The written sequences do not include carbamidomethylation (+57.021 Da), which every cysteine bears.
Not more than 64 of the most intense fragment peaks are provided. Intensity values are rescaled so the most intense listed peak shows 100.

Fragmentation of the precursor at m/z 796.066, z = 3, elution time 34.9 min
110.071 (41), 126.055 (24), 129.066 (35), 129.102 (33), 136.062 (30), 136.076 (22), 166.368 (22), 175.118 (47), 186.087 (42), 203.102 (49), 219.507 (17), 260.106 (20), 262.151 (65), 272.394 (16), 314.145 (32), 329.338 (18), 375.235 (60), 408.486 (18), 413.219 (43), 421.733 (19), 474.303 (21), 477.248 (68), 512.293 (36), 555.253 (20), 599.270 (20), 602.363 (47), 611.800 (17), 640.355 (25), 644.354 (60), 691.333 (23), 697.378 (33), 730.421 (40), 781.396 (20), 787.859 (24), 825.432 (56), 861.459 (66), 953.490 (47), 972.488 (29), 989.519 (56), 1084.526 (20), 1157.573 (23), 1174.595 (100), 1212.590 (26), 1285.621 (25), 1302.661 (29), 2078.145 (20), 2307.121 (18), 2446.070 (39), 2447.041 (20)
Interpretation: VRQQQGQQMQGQQMQQVISR
Chance of being right: 0.99
Explained intensity: 63%
Cleavages seen: 15 of 19
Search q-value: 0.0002
Order taken from the database: V1-Q4, G11-Q12
Assigned peaks:
110.071 41 ?
126.055 24 ?
129.066 35 ?
129.102 33 ?
136.062 30 ?
136.076 22 ?
166.368 22 ?
175.118 47 y1
186.087 42 internal QG
203.102 49 ?
219.507 17 ?
260.106 20 internal QM
262.151 65 y2
272.394 16 ?
314.145 32 internal QQG
329.338 18 ?
375.235 60 y3
408.486 18 ?
413.219 43 b7 2+
421.733 19 ?
474.303 21 y4
477.248 68 b8 2+
512.293 36 b4
555.253 20 ?
599.270 20 ?
602.363 47 y5
611.800 17 ?
640.355 25 b5
644.354 60 ?
691.333 23 ?
697.378 33 b6
730.421 40 y6
781.396 20 ?
787.859 24 ?
825.432 56 b7
861.459 66 y7
953.490 47 b8
972.488 29 y8-NH3
989.519 56 y8
1084.526 20 b9
1157.573 23 y10-NH3
1174.595 100 y10
1212.590 26 b10
1285.621 25 y11-NH3
1302.661 29 y11
2078.145 20 ?
2307.121 18 ?
2446.070 39 ?
2447.041 20 ?

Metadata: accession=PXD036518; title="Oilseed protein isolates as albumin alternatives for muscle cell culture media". Sample details: organism: Brassica napus; material: rapeseed protein isolate; extract: alkaline extraction, acid precipitation, soluble at pH 7.2, ultrafiltration 3 kDa. Enzyme: trypsin. MS/MS on Orbitrap Exploris 480, fragmentation by HCD.